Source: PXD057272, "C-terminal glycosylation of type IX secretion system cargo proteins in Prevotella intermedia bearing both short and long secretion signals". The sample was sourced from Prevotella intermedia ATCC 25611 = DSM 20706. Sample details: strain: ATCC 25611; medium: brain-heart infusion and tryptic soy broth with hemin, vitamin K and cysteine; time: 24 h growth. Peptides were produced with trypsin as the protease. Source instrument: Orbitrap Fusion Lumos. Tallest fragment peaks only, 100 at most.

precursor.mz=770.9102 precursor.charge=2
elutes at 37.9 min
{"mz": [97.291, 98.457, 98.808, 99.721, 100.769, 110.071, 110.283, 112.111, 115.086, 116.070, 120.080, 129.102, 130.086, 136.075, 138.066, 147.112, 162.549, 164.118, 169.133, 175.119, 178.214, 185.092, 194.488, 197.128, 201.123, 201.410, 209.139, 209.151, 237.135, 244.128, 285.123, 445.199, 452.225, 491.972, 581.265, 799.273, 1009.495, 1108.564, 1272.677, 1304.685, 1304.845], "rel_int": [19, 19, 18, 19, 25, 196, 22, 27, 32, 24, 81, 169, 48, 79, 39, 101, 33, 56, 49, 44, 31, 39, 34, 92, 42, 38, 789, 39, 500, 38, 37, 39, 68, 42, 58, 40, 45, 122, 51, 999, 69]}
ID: HVPVVEK(cm)IEGGYR
How sure: 70%
Observed mass: 1539.806 Da
Fragment annotation:
y1 +R 175.119
y4 +GGY 452.225
y5 +E 581.265
y8 +EK(cm)I 1009.495
y9 +V 1108.564
y11 +PV 1304.685
b2 +HV 237.135
a2 209.139
int(VP-CO) 169.133
int(VP) 197.128
imm(H) 110.071
imm(Y) 136.075